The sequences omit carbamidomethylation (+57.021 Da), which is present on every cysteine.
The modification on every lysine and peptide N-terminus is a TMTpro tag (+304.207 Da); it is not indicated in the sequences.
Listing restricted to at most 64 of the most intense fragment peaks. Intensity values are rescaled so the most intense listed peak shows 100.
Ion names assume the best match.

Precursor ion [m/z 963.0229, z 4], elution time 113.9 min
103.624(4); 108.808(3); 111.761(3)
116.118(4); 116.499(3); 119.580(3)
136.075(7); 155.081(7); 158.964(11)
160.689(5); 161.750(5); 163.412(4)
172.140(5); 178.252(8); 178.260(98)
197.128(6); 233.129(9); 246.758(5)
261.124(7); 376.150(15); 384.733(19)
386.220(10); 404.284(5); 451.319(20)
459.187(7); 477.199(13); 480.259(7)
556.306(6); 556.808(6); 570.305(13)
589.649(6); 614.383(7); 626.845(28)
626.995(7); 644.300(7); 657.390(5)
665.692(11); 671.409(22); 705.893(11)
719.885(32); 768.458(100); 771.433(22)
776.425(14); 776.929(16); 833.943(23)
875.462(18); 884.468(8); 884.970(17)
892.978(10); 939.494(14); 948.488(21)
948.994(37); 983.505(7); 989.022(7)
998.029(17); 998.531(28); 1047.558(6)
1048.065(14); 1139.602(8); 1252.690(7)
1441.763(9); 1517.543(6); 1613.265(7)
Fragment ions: 451.319: y(1), 614.383: y(2), 671.409: y(3), 768.458: y(4), 384.733: y(4) 2+, 404.284: b(1), 771.433: b(4), 386.220: b(4) 2+, 983.505: b(6), 1139.602: b(8), 570.305: b(8) 2+, 1252.690: b(9), 626.845: b(9) 2+, 719.885: b(10) 2+, 776.425: b(11) 2+, 833.943: b(12) 2+, 884.468: b(13) 2+, 948.488: b(14) 2+, 998.029: b(15) 2+, 1047.558: b(16) 2+, 875.462: b(13)-H2O 2+, 939.494: b(14)-H2O 2+, 989.022: b(15)-H2O 2+, 155.081: PG internal, 197.128: PV internal, 233.129: PY-CO internal, 261.124: PY internal, 376.150: PYD internal, 477.199: PYDT internal, 136.075: Imm-Y, 776.929: b(11) 2+ isotope, 884.970: b(13) 2+ isotope, 948.994: b(14) 2+ isotope, 998.531: b(15) 2+ isotope
First choice: VEHTPDGVLWLDTQVVLAMPYDTPVPGYK (0.90)
Elemental formula: C166[13C]14H276N36[15N]4O50S | Mass error: +7.0 ppm | Share of listed intensity explained: 68% | Backbone bonds with an ion: 16 of 28 | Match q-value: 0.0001 | Protein: Glycogen phosphorylase, brain form (Pygb, Q8CI94) | Observed mass: 3848.062 Da | Order not shown by the fragments: E2-T4, P5-D6, G7-V8, L17-V25

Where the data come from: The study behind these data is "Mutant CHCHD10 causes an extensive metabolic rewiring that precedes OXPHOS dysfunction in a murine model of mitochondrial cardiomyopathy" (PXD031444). In terms of species, the sample is from Mus musculus. The sample: material: heart. Cleaved with trypsin. Note that the data were acquired on Orbitrap Fusion Lumos with HCD fragmentation.